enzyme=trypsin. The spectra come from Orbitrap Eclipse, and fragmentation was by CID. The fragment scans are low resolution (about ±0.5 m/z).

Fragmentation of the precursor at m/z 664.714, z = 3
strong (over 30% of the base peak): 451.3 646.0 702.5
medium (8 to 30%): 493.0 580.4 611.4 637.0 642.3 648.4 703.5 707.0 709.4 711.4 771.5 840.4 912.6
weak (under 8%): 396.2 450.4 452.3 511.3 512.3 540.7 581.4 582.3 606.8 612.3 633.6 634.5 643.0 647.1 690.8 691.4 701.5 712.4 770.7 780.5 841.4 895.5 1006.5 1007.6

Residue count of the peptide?
Number of residues: 13.

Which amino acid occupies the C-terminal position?
That is lysine (K).

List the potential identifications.
[TMTpro]-NLGIPLGQDAEEK[TMTpro] (0.99)

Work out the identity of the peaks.
y1 at 451.3 | y1 isotope at 452.3 | y2 at 580.4 | y2 isotope at 581.4 | y9-H2O 2+ at 637.0 | b10 2+ at 642.3 | y9 2+ at 646.0 | y3-H2O at 691.4 | b4 or y10 2+ at 702.5 | b11 2+ at 707.0 | y3 at 709.4 | b12 2+ or a5 at 771.5 | y4 at 780.5 | y5 at 895.5 | b6 at 912.6 | y6-NH3 at 1006.5

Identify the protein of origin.
Mitochondrial adenyl nucleotide antiporter SLC25A24 (SLC25A24, Q6NUK1), residues 50 to 62.

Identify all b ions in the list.
b6, b10 and b11.

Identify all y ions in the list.
y1, y2, y3, y4, y5 and y9.

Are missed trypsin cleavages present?
Missed cleavages: none.